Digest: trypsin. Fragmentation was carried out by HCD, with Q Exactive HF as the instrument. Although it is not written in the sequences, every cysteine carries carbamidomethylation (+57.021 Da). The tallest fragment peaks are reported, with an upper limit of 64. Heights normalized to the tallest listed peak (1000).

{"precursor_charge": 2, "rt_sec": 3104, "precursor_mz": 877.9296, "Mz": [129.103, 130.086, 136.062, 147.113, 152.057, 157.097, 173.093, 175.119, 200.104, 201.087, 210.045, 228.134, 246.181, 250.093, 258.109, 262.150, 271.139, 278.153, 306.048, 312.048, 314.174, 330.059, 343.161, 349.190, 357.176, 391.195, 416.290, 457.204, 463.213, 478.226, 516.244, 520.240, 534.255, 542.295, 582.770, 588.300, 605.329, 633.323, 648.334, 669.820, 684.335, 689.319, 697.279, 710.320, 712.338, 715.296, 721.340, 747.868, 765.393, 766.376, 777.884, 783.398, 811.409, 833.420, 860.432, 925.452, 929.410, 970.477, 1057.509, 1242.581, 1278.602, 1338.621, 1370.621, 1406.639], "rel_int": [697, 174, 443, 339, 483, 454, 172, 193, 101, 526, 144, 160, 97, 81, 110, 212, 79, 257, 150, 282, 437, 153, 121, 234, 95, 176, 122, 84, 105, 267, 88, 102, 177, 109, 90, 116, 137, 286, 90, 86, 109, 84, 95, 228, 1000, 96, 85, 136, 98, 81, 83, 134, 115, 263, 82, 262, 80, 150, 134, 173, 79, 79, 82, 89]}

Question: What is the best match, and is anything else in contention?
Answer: AELAQNASHGQGIEAMK
Estimated probability: 0.99

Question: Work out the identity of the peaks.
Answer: y(1) 147.113, y(2) 278.153, y(3) 349.190, y(4) 478.226, y(6) 648.334, y(8) 833.420, y(9) 970.477, y(10) 1057.509, y(12) 1242.581, y(14)^2 721.340, y(15)^2 777.884, b(2) 201.087, b(3) 314.174, b(12)^2 582.770, b(14) 1406.639, y(1)-H2O 129.103, y(1)-NH3 130.086, y(14)-H2O^2 712.338, a(2) 173.093

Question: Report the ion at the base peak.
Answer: Identity of m/z 712.338: y(14)-H2O^2 - the last 14 residues (AQNASHGQGIEAMK), charge 2+ after loss of water.

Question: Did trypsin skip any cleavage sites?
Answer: The peptide contains none.

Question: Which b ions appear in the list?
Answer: b2, b3, b12 and b14.

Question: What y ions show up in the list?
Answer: y1, y2, y3, y4, y6, y8, y9, y10, y12, y14 and y15.